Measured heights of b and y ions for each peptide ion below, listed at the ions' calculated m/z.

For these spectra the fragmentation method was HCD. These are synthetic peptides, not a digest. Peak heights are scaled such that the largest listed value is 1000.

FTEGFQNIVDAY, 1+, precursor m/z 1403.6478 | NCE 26
582.256: I = 88 "b5"
710.314: I = 244 "b6"
822.399: I = 141 "y7"
824.357: I = 389 "b7"
937.441: I = 1000 "b8"
1036.510: I = 568 "b9"
1151.537: I = 432 "b10"
1222.574: I = 518 "b11"

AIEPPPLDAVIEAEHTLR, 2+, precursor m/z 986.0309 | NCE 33
175.119: I = 39 "y1"
185.128: I = 88 "b2"
288.203: I = 8 "y2"
314.171: I = 12 "b3"
389.251: I = 13 "y3"
411.224: I = 24 "b4"
526.310: I = 60 "y4"
655.352: I = 24 "y5"
683.870: I = 10 "y12++"
726.389: I = 80 "y6"
732.396: I = 114 "y13++"
780.923: I = 899 "y14++"
829.449: I = 1000 "y15++"
855.432: I = 100 "y7"
950.512: I = 9 "y17++"
968.516: I = 172 "y8"
1067.584: I = 89 "y9"
1138.621: I = 148 "y10"
1253.648: I = 88 "y11"
1366.733: I = 23 "y12"
1463.785: I = 189 "y13"
1560.838: I = 115 "y14"
1657.891: I = 32 "y15"

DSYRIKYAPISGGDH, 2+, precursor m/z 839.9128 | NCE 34
156.077: I = 1000 "y1"
203.066: I = 11 "b2"
271.104: I = 199 "y2"
328.125: I = 138 "y3"
366.130: I = 12 "b3"
385.147: I = 256 "y4"
472.179: I = 473 "y5"
499.259: I = 17 "b8++"
522.231: I = 130 "b4"
547.785: I = 24 "b9++"
585.263: I = 42 "y6"
604.327: I = 18 "b10++"
635.315: I = 43 "b5"
647.843: I = 7 "b11++"
657.352: I = 14 "y12++"
682.315: I = 287 "y7"
704.865: I = 24 "b13++"
738.883: I = 11 "y13++"
753.353: I = 95 "y8"
762.378: I = 103 "b14++"
763.410: I = 118 "b6"
782.399: I = 92 "y14++"
916.416: I = 47 "y9"
926.473: I = 108 "b7"
997.510: I = 222 "b8"
1044.511: I = 30 "y10"
1094.563: I = 35 "b9"
1157.595: I = 14 "y11"
1207.647: I = 102 "b10"
1294.679: I = 41 "b11"
1351.700: I = 37 "b12"
1408.722: I = 82 "b13"
1523.749: I = 236 "b14"

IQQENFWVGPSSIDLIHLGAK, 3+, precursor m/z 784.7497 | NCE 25
147.113: I = 188 "y1"
242.150: I = 798 "b2"
275.171: I = 140 "y3"
370.208: I = 98 "b3"
525.314: I = 261 "y5"
625.859: I = 423 "y12++"
654.370: I = 940 "y13++"
703.904: I = 309 "y14++"
760.362: I = 291 "b6"
796.943: I = 329 "y15++"
866.509: I = 313 "y8"
927.499: I = 160 "y17++"
946.442: I = 279 "b7"
992.020: I = 409 "y18++"
1039.539: I = 162 "b18++"
1056.050: I = 1000 "y19++"
1250.710: I = 187 "y12"
1307.732: I = 510 "y13"

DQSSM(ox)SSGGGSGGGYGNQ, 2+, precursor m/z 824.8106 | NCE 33
147.076: I = 1000 "y1"
244.093: I = 869 "b2"
261.119: I = 426 "y2"
318.141: I = 211 "y3"
331.125: I = 203 "b3"
418.157: I = 72 "b4"
481.204: I = 144 "y4"
538.226: I = 69 "y5"
565.192: I = 76 "b5"
595.247: I = 47 "y6"
652.269: I = 120 "y7"
739.301: I = 81 "y8"
796.322: I = 48 "y9"
910.365: I = 81 "y11"
997.397: I = 32 "y12"
1168.417: I = 68 "b14"

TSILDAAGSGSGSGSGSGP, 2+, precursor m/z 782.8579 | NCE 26
116.071: I = 406 "y1"
173.092: I = 708 "y2"
189.087: I = 185 "b2"
260.124: I = 136 "y3"
302.171: I = 875 "b3"
317.146: I = 138 "y4"
415.255: I = 298 "b4"
530.282: I = 477 "b5"
601.319: I = 319 "b6"
605.253: I = 134 "y8"
672.356: I = 343 "b7"
692.285: I = 187 "y9"
749.306: I = 298 "y10"
816.410: I = 243 "b9"
836.338: I = 237 "y11"
873.431: I = 169 "b10"
893.360: I = 1000 "y12"
964.397: I = 455 "y13"
1035.434: I = 312 "y14"
1150.461: I = 462 "y15"
1248.570: I = 148 "b15"
1263.545: I = 230 "y16"
1392.624: I = 121 "b17"

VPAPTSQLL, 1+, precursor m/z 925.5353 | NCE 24
197.128: I = 19 "b2"
268.166: I = 15 "b3"
365.218: I = 14 "b4"
373.245: I = 10 "y3"
466.266: I = 81 "b5"
553.298: I = 90 "b6"
658.377: I = 1000 "y6"
681.357: I = 386 "b7"
729.414: I = 185 "y7"
794.441: I = 870 "b8"
826.467: I = 223 "y8"

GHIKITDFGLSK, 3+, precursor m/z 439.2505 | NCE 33
147.113: I = 626 "y1"
195.088: I = 1000 "b2"
234.145: I = 487 "y2"
275.179: I = 89 "b5++"
308.172: I = 501 "b3"
347.229: I = 133 "y3"
383.216: I = 121 "b7++"
404.250: I = 464 "y4"
436.267: I = 223 "b4"
504.790: I = 175 "y9++"
549.351: I = 121 "b5"
551.319: I = 448 "y5"
666.346: I = 313 "y6"
767.393: I = 347 "y7"
880.477: I = 274 "y8"
969.515: I = 147 "b9"

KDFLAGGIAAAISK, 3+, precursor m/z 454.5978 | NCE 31
147.113: I = 65 "y1"
209.637: I = 5 "y4++"
234.145: I = 374 "y2"
244.129: I = 74 "b2"
245.155: I = 17 "y5++"
252.644: I = 4 "b4++"
280.674: I = 48 "y6++"
288.163: I = 68 "b5++"
316.674: I = 65 "b6++"
337.216: I = 31 "y7++"
345.184: I = 23 "b7++"
347.229: I = 172 "y3"
391.198: I = 51 "b3"
401.727: I = 7 "b8++"
418.266: I = 338 "y4"
437.245: I = 9 "b9++"
489.303: I = 466 "y5"
504.282: I = 167 "b4"
560.340: I = 1000 "y6"
575.319: I = 81 "b5"
608.340: I = 5 "b13++"
632.340: I = 71 "b6"
673.424: I = 41 "y7"
689.362: I = 696 "b7"
730.446: I = 34 "y8"
787.467: I = 63 "y9"
802.446: I = 187 "b8"
858.504: I = 8 "y10"
873.483: I = 40 "b9"
944.520: I = 8 "b10"
1015.557: I = 6 "b11"

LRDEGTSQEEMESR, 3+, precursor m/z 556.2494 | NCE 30
175.119: I = 149 "y1"
261.621: I = 78 "y4++"
262.151: I = 592 "y2"
286.145: I = 43 "b5++"
336.669: I = 120 "b6++"
380.185: I = 43 "b7++"
385.219: I = 43 "b3"
391.194: I = 595 "y3"
444.215: I = 78 "b8++"
508.736: I = 184 "b9++"
514.262: I = 118 "b4"
522.234: I = 883 "y4"
571.283: I = 278 "b5"
651.277: I = 1000 "y5"
672.331: I = 683 "b6"
759.363: I = 464 "b7"
780.319: I = 995 "y6"
887.422: I = 335 "b8"
908.378: I = 178 "y7"
1016.464: I = 122 "b9"